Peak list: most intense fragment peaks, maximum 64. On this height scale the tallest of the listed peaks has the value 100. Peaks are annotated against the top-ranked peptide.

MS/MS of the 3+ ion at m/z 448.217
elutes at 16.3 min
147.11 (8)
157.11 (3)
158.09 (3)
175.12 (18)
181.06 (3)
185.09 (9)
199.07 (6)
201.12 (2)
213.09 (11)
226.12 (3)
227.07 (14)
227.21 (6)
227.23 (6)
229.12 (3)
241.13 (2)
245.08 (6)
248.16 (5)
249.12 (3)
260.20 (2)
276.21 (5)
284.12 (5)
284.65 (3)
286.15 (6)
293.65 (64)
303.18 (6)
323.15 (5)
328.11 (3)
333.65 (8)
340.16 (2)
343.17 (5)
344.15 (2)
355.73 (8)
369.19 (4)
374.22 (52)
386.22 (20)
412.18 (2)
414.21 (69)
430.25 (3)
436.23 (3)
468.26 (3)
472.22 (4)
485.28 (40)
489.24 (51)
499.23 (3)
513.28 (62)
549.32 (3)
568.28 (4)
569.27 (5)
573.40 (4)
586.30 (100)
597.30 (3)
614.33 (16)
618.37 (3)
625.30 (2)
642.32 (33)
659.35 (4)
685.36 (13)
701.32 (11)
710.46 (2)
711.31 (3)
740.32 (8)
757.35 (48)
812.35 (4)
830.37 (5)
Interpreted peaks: y(1)+ +R at 175.12 | y(2)+ +Q at 303.18 | y(3)+ +A at 374.22 | y(4)+ +D at 489.24 | y(5)+ +P at 586.30 | y(5)++ at 293.65 | y(6)+ +D at 701.32 | y(7)+ +E at 830.37 | b(2)+ +RE at 286.15 | b(3)+ +G at 343.17 | b(4)+ +A at 414.21 | b(5)+ +V at 513.28 | b(6)+ +E at 642.32 | b(7)+ +D at 757.35 | y(1)-H2O+ at 157.11 | y(1)-NH3+ at 158.09 | y(4)-NH3+ at 472.22 | y(5)-H2O+ at 568.28 | y(5)-NH3+ at 569.27 | y(5)-H2O++ at 284.65 | y(7)-H2O+ at 812.35 | b(6)-NH3+ at 625.30 | b(7)-NH3+ at 740.32 | a(4)+ at 386.22 | a(5)+ at 485.28 | a(6)+ at 614.33 | DP-CO internal at 185.09 | VE-CO internal at 201.12 | DP internal at 213.09 | ED-H2O internal at 227.07 | VE internal at 229.12 | ED internal at 245.08 | PDA internal at 284.12 | DPD internal at 328.11 | VED internal at 344.15 | PDAQ internal at 412.18
Hits: {"REGAVEDPDAQR": "firm, 99%"}
Modified residues: none
Formula: C53H87N19O22
Calculated monoisotopic mass: 1341.6273 Da
Cleavages seen: 10 of 11
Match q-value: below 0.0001
From protein: Eukaryotic translation initiation factor 4 gamma 3 isoform X1 (eif4g3b, A0AC58IL91)
Species: Danio rerio
Neutral mass: 1341.629 Da

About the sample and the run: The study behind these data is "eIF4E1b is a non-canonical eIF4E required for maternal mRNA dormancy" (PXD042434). Organism: Danio rerio. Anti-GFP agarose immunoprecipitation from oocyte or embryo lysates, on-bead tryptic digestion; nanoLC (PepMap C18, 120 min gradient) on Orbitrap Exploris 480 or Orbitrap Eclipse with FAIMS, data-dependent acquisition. Proteins were digested with trypsin. MS/MS fragmentation: HCD.